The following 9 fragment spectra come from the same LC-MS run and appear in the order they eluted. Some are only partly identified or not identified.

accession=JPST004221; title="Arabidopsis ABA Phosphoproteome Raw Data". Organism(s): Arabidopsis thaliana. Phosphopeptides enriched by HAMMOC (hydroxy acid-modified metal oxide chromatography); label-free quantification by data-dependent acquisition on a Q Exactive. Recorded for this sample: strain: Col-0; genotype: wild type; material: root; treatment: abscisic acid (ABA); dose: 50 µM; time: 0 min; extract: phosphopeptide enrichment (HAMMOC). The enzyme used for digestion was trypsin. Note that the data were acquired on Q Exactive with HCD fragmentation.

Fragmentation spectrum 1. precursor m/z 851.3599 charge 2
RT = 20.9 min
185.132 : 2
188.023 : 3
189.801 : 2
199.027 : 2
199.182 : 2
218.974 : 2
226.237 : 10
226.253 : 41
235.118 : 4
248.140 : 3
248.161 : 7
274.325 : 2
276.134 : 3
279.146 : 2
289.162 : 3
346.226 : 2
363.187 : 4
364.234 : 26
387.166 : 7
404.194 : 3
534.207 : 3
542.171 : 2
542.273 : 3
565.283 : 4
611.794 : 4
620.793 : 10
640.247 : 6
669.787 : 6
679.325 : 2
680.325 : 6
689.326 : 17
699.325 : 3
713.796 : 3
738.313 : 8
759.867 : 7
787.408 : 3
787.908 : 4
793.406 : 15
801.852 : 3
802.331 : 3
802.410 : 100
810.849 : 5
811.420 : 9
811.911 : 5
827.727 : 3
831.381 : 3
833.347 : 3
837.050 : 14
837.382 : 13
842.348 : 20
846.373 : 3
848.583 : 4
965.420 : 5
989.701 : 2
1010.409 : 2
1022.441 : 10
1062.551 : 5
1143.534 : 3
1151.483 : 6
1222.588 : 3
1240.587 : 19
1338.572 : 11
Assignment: QFQM(ox)EGGNN(deam)NTTDTK
Confidence: weak, 50%
Alternative assignments: QFQM(ox)EGGN(deam)NNTTDTK - weak, 40%
Fragment annotation (first sequence):
- a2, 248.14
- y2, 248.16
- b2, 276.13
- y3, 363.19
- b3-17, 387.17
- b3, 404.19
- b4-17, 534.21
- y5, 565.28
- y6, 679.33
- y13^2, 713.80
- prec-18^2, 842.35
- y9, 965.42
- y10, 1022.44
- y11, 1151.48

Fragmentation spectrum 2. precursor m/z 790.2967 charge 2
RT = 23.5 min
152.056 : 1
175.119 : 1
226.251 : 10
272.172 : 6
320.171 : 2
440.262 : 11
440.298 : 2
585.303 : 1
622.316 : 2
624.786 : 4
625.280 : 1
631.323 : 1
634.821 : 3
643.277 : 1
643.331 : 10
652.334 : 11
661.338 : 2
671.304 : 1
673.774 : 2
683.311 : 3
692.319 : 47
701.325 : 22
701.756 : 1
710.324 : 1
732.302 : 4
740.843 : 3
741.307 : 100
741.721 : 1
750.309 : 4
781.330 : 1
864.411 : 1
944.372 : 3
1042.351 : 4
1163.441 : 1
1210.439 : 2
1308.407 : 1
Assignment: YRS(ph)RS(ph)YS(ph)PAPR
Confidence: weak, 45%
Alternative assignments: YRS(ph)RSY(ph)S(ph)PAPR - very weak, 15%; YRSRS(ph)Y(ph)S(ph)PAPR - very weak, 5%
Fragment annotation (first sequence):
- y1, 175.12
- y2, 272.17
- b2, 320.17
- y4, 440.26
- b4, 643.28
- prec-98^2, 741.31
- b7-98, 1042.35
- b9-98, 1210.44
- b9, 1308.41

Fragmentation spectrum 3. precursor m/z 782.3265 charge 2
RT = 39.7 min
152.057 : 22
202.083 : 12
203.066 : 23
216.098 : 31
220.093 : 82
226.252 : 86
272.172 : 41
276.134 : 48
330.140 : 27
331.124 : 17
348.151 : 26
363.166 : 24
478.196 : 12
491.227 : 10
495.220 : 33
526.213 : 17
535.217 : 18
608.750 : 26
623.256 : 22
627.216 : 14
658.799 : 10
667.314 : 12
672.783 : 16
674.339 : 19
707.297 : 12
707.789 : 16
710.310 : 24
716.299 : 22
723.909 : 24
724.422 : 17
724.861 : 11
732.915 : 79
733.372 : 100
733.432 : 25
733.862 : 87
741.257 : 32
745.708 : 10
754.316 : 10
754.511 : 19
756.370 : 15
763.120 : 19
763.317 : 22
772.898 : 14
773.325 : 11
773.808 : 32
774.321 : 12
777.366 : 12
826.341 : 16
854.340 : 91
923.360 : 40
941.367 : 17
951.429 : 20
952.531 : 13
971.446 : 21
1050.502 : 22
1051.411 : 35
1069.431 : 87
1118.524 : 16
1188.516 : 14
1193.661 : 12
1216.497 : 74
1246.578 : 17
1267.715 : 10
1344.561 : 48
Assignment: SRS(ph)SENLSQFQSN
Confidence: weak, 40%
Alternative assignments: SRSS(ph)ENLSQFQSN - weak, 40%; S(ph)RSSENLSQFQSN - very weak, 20%
Fragment annotation (first sequence):
- y2-18, 202.08
- y2-17, 203.07
- SQ internal, 216.10
- y2, 220.09
- QF internal, 276.13
- y3-18, 330.14
- y3-17, 331.12
- y3, 348.15
- SQF internal, 363.17
- y4-17, 478.20
- SQFQ internal, 491.23
- y4, 495.22
- b9-18^2, 526.21
- b9^2, 535.22
- b10^2, 608.75
- b5, 627.22
- b12-98^2, 667.31
- b11^2, 672.78
- b12-18^2, 707.30
- b12-17^2, 707.79
- y6, 710.31
- b12^2, 716.30
- b6, 741.26
- b7-98, 756.37
- prec-18^2, 773.33
- prec-17^2, 773.81
- a7, 826.34
- b7, 854.34
- b8-18, 923.36
- b8, 941.37
- b9-98, 971.45
- b9-18, 1051.41
- b9, 1069.43
- b10-98, 1118.52
- b10, 1216.50
- b11-98, 1246.58
- b11, 1344.56

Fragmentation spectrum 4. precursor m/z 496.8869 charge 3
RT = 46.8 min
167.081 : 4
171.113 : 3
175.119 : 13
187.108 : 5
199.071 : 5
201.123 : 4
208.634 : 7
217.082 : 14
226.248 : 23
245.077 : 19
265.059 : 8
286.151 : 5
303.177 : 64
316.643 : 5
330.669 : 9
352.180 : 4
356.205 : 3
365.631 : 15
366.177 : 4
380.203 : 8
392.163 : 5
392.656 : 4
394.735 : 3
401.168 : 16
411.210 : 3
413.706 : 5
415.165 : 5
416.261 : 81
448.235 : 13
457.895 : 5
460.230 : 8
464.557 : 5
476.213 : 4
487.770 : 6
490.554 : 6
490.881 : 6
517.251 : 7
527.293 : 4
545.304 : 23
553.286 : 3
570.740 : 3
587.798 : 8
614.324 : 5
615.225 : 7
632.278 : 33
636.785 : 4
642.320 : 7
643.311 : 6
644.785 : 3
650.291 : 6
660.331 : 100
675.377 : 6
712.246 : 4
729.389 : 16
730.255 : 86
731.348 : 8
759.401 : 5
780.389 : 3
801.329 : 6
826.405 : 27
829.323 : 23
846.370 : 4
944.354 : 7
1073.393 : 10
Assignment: N(deam)TS(ph)MADLGSEVKR
Confidence: moderate, 70%
Fragment annotation:
- y1, 175.12
- b2-18, 199.07
- b2, 217.08
- y7^2, 394.74
- y9^2, 487.77
- prec-18^3, 490.88
- y10^2, 553.29
- y11-98^2, 587.80
- y11^2, 636.79
- y6, 675.38

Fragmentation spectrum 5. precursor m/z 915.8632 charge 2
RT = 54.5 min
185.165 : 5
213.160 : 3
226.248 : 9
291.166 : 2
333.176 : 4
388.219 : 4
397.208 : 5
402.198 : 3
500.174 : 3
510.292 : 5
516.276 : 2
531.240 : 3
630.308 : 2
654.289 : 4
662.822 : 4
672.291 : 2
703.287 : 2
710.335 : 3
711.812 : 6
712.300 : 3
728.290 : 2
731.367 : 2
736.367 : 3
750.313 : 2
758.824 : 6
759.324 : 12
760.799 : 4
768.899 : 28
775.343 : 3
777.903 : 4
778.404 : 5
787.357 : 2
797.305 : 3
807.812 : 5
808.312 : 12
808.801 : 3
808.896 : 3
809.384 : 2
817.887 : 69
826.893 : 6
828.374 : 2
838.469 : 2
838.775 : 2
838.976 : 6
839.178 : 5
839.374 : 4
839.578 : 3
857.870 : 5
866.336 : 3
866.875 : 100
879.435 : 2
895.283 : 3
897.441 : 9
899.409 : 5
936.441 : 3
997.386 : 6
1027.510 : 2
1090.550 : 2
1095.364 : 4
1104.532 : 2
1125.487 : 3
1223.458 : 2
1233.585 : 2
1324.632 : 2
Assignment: IVDS(ph)LKAES(ph)VES(ph)GEK
Confidence: very strong, 99%
Fragment annotation:
- a2, 185.17
- b2, 213.16
- y3, 333.18
- b4-98, 397.21
- y4-98, 402.20
- y4, 500.17
- b5-98, 510.29
- y5-98, 531.24
- y6-98, 630.31
- y12-98^2, 703.29
- y6, 728.29
- b6, 736.37
- y13-98^2, 760.80
- y7-98, 797.31
- b8-98, 838.47
- prec-98^2, 866.88
- y7, 895.28
- b8, 936.44
- y9-98, 997.39
- y9, 1095.36
- b10-98, 1104.53
- y10-98, 1125.49
- y10, 1223.46
- b11-98, 1233.59

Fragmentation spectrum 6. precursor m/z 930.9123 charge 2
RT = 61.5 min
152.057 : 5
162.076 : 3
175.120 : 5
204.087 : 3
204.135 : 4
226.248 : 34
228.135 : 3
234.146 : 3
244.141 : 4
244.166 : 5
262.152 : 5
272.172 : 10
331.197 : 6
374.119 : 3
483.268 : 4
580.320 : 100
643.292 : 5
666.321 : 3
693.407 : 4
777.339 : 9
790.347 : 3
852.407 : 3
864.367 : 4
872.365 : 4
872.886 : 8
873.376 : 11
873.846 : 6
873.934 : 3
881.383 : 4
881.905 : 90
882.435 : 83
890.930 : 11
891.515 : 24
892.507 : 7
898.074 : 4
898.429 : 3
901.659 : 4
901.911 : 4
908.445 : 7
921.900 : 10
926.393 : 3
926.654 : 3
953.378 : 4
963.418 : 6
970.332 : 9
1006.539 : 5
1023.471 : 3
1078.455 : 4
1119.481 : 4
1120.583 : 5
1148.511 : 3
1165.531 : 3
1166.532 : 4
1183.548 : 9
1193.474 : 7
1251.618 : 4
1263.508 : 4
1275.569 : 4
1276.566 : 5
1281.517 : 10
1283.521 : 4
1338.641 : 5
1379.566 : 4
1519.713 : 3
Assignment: INS(ph)QSMNDPTLPPNPR
Confidence: strong, 85%
Alternative assignments: INSQS(ph)MNDPTLPPNPR - very weak, 10%
Fragment annotation (first sequence):
- y1, 175.12
- b2, 228.14
- y2, 272.17
- y4, 483.27
- y5, 580.32
- b6-98, 643.29
- y6, 693.41
- b8-98, 872.37
- y8, 891.52
- b8, 970.33
- y9, 1006.54
- y10, 1120.58
- b11-98, 1183.55
- y11, 1251.62
- b11-18, 1263.51
- b11, 1281.52
- y12, 1338.64

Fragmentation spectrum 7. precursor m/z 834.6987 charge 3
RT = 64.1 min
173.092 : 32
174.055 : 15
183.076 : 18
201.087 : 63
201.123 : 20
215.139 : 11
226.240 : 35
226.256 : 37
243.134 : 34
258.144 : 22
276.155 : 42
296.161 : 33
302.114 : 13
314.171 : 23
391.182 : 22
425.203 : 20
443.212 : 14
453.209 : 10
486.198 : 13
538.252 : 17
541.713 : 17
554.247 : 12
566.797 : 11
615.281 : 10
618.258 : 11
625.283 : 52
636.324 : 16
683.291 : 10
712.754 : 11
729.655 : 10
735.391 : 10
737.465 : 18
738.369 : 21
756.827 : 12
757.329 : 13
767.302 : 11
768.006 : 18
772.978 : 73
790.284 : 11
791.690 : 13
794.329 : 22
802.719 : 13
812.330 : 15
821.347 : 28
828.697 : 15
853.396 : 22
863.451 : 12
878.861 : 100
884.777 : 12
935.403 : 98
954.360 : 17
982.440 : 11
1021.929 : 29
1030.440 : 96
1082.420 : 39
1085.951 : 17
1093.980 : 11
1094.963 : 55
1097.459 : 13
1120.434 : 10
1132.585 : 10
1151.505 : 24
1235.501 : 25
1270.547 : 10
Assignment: EALEW(kyn)LDENQNSEKEEYDEK
Confidence: strong, 90%
Fragment annotation:
- a2, 173.09
- b2-18, 183.08
- b2, 201.09
- LE-28 internal, 215.14
- LE internal, 243.13
- y2-18, 258.14
- y2, 276.16
- b3-18, 296.16
- b3, 314.17
- y3, 391.18
- b4-18, 425.20
- b4, 443.21
- ENQN internal, 486.20
- y4, 554.25
- b5-18, 615.28
- y5, 683.29
- y12^2, 756.83
- y12^2 iso1, 757.33
- y18^3, 768.01
- y19^3, 791.69
- y6, 812.33
- y13^2, 821.35
- prec-18^3, 828.70
- y14^2, 878.86
- y15^2, 935.40
- y16-17^2, 1021.93
- y16^2, 1030.44
- y17-18^2, 1085.95
- y17^2, 1094.96
- y18^2, 1151.51
- y10, 1270.55

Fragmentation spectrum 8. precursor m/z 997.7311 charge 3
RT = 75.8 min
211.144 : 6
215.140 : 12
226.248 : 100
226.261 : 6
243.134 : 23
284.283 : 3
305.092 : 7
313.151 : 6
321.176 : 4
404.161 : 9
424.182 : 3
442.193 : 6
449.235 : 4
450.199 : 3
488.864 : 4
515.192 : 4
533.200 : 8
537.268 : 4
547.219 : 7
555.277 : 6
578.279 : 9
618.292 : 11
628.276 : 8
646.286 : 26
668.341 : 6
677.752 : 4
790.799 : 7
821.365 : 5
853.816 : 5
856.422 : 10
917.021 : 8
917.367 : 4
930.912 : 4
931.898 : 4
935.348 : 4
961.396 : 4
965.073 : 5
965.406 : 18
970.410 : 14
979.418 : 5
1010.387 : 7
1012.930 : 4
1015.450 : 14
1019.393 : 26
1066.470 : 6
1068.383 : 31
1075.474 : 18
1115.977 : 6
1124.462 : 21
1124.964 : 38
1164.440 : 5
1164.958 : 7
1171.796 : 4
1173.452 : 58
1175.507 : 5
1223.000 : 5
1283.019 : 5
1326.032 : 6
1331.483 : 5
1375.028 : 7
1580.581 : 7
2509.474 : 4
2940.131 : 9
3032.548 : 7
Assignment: IESGC(cam)VPLPAY(ph)GS(ph)PEGSN(deam)GHAGDEGASSK
Confidence: strong, 90%
Fragment annotation:
- PL internal, 211.14
- a2, 215.14
- b2, 243.13
- SGC(cam) internal, 305.09
- y3, 321.18
- SGC(cam)V internal, 404.16
- y5, 449.24
- b5, 547.22
- y6, 578.28
- a6, 618.29
- b6-18, 628.28
- b6, 646.29
- y9, 821.37
- y18-18^2, 853.82
- b8, 856.42
- y27^3, 917.02
- y19-98^2, 935.35
- prec-98^3, 965.07
- y11, 1015.45
- y21-98^2, 1019.39
- y21^2, 1068.38
- y23-98^2, 1124.46
- y23-98^2 iso1, 1124.96
- y23-18^2, 1164.44
- y23^2, 1173.45
- y27-98^2, 1326.03
- y27^2, 1375.03

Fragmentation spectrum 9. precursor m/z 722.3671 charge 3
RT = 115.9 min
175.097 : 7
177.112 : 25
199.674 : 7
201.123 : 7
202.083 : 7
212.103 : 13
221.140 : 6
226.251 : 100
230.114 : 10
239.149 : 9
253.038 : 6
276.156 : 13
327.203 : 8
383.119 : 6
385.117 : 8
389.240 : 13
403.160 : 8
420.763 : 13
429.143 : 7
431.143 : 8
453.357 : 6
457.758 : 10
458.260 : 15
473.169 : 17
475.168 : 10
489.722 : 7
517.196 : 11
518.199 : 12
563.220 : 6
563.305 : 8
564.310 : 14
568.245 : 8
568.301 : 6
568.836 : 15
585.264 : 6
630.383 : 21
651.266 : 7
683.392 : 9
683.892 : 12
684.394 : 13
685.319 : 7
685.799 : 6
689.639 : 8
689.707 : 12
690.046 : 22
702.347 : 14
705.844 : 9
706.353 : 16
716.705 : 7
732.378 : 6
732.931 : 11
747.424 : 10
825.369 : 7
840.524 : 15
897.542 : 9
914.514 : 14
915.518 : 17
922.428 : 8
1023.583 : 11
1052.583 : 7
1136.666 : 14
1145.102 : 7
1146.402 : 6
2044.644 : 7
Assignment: SGGSNSLVTQLS(ph)GGPLGALLEK
Confidence: very strong, 99%
Fragment annotation:
- b3, 202.08
- GGP internal, 212.10
- y2, 276.16
- y3, 389.24
- b5, 403.16
- y8^2, 420.76
- b6-17, 473.17
- y12-98^2, 568.84
- b7-18, 585.26
- y6, 630.38
- y14-98^2, 683.39
- y14-98^2 iso1, 683.89
- y14-98^2 iso2, 684.39
- b8-17, 685.32
- prec-98^3, 689.71
- prec-98^3 iso1, 690.05
- b8, 702.35
- y14^2, 732.38
- y15-98^2, 732.93
- y8, 840.52
- y9, 897.54
- y11-98, 1023.58
- y12-98, 1136.67